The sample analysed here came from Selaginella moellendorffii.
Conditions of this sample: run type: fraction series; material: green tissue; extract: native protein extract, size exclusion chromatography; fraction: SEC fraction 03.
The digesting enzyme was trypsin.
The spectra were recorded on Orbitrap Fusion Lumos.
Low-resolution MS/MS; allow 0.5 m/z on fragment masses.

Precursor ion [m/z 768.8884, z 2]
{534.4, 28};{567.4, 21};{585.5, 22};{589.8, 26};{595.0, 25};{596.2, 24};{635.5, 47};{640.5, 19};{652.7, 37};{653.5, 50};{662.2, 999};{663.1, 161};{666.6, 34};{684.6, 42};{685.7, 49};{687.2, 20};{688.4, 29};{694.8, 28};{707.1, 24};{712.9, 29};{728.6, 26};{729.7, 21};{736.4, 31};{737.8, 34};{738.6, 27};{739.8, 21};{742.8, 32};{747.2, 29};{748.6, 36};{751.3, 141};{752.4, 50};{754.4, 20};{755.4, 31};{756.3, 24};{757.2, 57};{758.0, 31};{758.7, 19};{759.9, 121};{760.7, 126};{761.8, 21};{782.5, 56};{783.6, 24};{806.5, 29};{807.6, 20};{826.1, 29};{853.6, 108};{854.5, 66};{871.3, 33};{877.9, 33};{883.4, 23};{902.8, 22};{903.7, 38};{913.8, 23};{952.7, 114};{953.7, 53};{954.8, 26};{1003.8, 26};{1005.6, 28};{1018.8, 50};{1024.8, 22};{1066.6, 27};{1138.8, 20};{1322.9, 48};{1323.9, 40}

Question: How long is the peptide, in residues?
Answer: Residues: 13.

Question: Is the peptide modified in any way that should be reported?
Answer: None.

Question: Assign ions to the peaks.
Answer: 534.4 y4, 585.5 b5, 635.5 y5, 662.2 y11^2, 666.6 b6-H2O, 684.6 b6, 759.9 precursor-H2O^2, 782.5 y6, 783.6 y6 isotope, 853.6 y7, 854.5 y7 isotope, 902.8 b8, 952.7 y8, 953.7 y8 isotope, 1003.8 b9, 1138.8 y9

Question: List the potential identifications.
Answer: ITPSWVAFTETER (near certain, 99%)

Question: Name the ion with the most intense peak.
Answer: What appears at m/z 662.2 is y11^2, namely the last 11 residues (PSWVAFTETER), charge 2+.

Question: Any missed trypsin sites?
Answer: No, none.

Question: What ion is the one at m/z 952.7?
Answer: At m/z 952.7: y8, corresponding to the last 8 residues (VAFTETER), charge 1+.